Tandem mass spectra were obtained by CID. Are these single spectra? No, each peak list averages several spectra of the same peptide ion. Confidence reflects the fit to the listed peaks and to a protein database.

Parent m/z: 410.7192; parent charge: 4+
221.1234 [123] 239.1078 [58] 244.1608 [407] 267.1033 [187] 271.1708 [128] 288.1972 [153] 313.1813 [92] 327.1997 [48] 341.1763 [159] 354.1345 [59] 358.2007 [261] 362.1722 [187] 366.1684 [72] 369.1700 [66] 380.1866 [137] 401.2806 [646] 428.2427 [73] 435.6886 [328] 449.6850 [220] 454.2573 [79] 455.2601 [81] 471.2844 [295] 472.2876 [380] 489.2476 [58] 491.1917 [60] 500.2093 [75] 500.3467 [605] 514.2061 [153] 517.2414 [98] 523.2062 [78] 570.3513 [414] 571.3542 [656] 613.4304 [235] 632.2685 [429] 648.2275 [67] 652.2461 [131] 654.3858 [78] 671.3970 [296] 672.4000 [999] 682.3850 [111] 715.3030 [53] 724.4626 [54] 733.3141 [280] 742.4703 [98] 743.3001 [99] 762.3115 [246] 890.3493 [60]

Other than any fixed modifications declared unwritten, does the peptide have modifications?
None.

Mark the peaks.
288.1972 y2 +LR, 401.2806 y3 +L, 500.3467 y4 +V, 613.4304 y5 +L, 742.4703 y6 +E, 267.1033 b2 +HE, 380.1866 b3 +L, 517.2414 b4 +H, 632.2685 b5 +D, 449.6850 b7++ +EH, 514.2061 b8++ +E, 489.2476 b12+++, 271.1708 y2-NH3, 724.4626 y6-H2O, 362.1722 b3-H2O, 743.3001 b6-H2O, 239.1078 a2, 366.1684 internal LHD

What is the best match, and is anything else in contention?
HELHDEHELVLLR
Match probability: 0.99

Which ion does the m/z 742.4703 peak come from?
m/z 742.4703 represents y6, namely the last 6 residues (ELVLLR), charge 1+.

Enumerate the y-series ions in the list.
y2, y3, y4, y5 and y6.

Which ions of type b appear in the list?
b2, b3, b4, b5, b7, b8 and b12.